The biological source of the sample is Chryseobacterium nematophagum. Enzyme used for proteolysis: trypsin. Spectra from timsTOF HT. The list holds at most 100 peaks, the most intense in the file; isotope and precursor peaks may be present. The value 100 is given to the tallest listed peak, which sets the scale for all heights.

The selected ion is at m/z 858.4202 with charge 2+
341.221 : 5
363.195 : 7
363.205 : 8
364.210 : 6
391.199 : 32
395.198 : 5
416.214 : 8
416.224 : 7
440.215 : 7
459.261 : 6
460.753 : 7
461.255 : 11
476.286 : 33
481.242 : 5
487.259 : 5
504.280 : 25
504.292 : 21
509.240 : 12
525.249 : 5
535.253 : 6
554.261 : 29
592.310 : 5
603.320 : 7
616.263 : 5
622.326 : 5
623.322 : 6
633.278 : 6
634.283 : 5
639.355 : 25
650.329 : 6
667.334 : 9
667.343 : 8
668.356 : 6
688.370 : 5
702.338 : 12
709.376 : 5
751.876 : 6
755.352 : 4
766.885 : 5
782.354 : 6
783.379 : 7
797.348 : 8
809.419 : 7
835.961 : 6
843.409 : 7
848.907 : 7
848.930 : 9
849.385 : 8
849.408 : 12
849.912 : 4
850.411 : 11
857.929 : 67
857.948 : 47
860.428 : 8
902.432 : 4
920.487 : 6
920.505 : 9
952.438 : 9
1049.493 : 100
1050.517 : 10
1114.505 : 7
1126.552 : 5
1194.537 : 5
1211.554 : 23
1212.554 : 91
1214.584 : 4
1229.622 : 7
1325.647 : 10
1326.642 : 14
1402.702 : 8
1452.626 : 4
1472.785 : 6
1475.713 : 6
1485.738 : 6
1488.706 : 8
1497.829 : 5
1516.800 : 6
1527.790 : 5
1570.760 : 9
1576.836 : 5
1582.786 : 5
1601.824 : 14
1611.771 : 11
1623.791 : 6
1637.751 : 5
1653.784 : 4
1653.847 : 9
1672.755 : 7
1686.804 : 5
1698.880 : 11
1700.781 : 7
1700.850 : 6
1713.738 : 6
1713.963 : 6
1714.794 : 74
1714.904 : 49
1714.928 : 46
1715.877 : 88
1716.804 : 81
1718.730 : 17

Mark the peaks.
416.21 (y4) | 487.26 (y5) | 702.34 (y7) | 952.44 (y9) | 1049.49 (y10) | 525.25 (y10++) | 1212.55 (y11) | 1325.65 (y12) | 1488.71 (y13) | 391.20 (b4) | 504.28 (b5) | 667.34 (b6) | 1194.54 (y11-H2O) | 363.21 (a4) | 476.29 (a5) | 639.36 (a6) | 849.41 (parent-H2O++) | 440.22 (int. YIY) | 634.28 (int. PSYSQA) | 849.91 (parent-H2O++ isotope) | 1326.64 (y12 isotope)

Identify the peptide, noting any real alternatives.
* GGIYIYPSYSQAPN[+0.9840]GK, probability 0.95

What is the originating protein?
Fructose-1,6-bisphosphatase class 1 (fbp, A0A3M7TEX9), residues 260 to 275.